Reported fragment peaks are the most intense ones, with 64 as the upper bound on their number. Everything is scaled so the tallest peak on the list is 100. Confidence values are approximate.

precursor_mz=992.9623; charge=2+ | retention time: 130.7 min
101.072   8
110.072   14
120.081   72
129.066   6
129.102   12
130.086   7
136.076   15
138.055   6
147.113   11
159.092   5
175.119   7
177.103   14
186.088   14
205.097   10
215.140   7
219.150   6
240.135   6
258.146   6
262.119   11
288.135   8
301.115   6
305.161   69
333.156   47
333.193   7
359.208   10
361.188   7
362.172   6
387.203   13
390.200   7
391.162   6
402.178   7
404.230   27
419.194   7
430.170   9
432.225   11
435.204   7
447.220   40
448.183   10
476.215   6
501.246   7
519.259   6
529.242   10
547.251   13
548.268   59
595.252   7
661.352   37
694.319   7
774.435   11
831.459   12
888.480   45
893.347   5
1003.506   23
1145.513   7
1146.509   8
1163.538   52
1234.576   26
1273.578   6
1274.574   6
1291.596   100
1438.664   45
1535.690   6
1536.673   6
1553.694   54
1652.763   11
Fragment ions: [(1291.596, "y13"), (120.081, "imm. F"), (305.161, "a4"), (548.268, "y5"), (1553.694, "y15"), (1163.538, "y11"), (333.156, "b4"), (1438.664, "y14"), (888.480, "y9"), (447.220, "y4"), (661.352, "y6"), (404.230, "a5"), (1234.576, "y12"), (1003.506, "y10"), (186.088, "b3"), (177.103, "internal GF-CO"), (547.251, "b6"), (831.459, "y8"), (129.102, "y1-H2O"), (147.113, "y1"), (774.435, "y7"), (432.225, "b5"), (1652.763, "y16"), (262.119, "internal GGF"), (529.242, "b6-H2O"), (205.097, "internal GF"), (1146.509, "y11-NH3"), (101.072, "a2"), (215.140, "internal LT"), (390.200, "y3"), (419.194, "internal GFVD"), (130.086, "y1-NH3"), (694.319, "b7"), (361.188, "internal GGFV"), (362.172, "internal FVD"), (129.066, "b2"), (1274.574, "y13-NH3"), (1273.578, "y13-H2O"), (391.162, "internal DFGA"), (519.259, "a6"), (258.146, "y2-H2O"), (1536.673, "y15-NH3"), (301.115, "internal GNE"), (1535.690, "y15-H2O")]
Suggested sequence: AGGFVDFGAC[+57.0215]DGGLLTGNEK, 0.99
Formula: C85H129N23O30S; Monoisotopic mass: 1983.8996 Da; Error: +5.2 ppm; Matched intensity: 85%; Bonds covered: 17 of 19; Species: Homo sapiens; Precursor neutral mass: 1983.910 Da

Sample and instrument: In terms of species, the sample is from Homo sapiens. Recorded for this sample: material: stimulated saliva; extract: LysC and trypsin digest; method: nano-LC C18 reversed phase, Q Exactive HF, top12 DDA HCD. Fragmentation mode: HCD.